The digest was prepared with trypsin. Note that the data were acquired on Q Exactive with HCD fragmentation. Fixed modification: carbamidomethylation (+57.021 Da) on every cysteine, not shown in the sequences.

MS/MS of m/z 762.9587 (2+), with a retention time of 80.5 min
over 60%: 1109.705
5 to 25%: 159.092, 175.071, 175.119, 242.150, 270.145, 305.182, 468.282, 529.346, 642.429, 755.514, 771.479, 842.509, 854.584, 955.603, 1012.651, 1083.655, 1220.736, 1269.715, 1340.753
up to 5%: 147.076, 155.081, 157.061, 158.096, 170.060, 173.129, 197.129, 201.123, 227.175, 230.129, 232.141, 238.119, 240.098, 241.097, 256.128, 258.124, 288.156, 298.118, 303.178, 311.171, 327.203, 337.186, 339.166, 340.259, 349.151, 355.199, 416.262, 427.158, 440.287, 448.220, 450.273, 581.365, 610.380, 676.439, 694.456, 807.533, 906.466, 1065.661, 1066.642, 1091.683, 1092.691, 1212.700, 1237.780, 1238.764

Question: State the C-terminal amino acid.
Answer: Arginine, R.

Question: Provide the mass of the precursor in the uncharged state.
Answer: Computed: 1523.903 Da. Method: (m/z − 1.00728) × 2.

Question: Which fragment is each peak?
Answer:
175.119  y1
232.141  y2
303.178  y3
416.262  y4
529.346  y5
642.429  y6
755.514  y7
854.584  y8
1012.651  y10
1109.705  y11
175.071  b2
288.156  b3
1220.736  y12-NH3
610.380  y12-H2O^2
157.061  b2-H2O
270.145  b3-H2O
147.076  a2
155.081  int PG
173.129  int SL-CO
201.123  int SL
227.175  int LI
238.119  int PGT-H2O
242.150  int LQ
256.128  int PGT
340.259  int LIL
355.199  int PGTV
468.282  int PGTVL
581.365  int PGTVLI

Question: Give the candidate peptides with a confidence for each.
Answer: SSLQPGTVLILLAGR
How sure: almost certain
Alternative assignments: none

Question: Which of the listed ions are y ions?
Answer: y1, y2, y3, y4, y5, y6, y7, y8, y10 and y11.